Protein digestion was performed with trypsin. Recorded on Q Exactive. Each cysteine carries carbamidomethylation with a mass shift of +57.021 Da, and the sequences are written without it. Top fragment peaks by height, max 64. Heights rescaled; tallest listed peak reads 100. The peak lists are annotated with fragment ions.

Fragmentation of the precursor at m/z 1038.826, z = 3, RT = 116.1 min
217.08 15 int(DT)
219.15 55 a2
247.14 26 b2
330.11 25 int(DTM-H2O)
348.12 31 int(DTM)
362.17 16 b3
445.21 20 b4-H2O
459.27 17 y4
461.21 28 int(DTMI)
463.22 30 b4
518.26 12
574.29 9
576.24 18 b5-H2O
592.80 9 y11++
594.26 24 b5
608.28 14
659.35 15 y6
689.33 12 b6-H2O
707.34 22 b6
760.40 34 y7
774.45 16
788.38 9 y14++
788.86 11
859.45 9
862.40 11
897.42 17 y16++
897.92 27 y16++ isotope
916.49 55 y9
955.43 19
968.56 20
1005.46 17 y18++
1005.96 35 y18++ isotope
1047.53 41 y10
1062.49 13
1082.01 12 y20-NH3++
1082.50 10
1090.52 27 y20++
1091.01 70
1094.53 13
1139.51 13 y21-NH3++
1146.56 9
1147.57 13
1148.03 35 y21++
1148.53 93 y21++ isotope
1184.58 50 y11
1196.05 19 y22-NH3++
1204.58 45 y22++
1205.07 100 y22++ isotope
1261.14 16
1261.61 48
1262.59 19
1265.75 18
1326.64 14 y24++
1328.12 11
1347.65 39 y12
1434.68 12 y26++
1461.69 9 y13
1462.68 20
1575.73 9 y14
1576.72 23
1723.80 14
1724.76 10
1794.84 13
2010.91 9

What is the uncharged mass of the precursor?
That works out to 3113.456 Da: (m/z − 1.00728) × 3.

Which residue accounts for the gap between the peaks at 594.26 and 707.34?
Observed 113.08, residue mass 113.08, matched to leucine or isoleucine (L/I).

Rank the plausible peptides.
FVDTMIIDGLTDAFNNYHMGVTAENVAR (confident, 99%)

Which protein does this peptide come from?
Acetyl-CoA C-acetyltransferase (F7D13_03975, A0ABX6EH20, Methylocystis rosea), residues 138 to 165 (other genes whose proteins hold it: 1).

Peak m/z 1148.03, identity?
Peak m/z 1148.03 -> y21++: the last 21 residues (DGLTDAFNNYHMGVTAENVAR), charge 2+.

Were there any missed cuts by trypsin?
Missed sites: 0.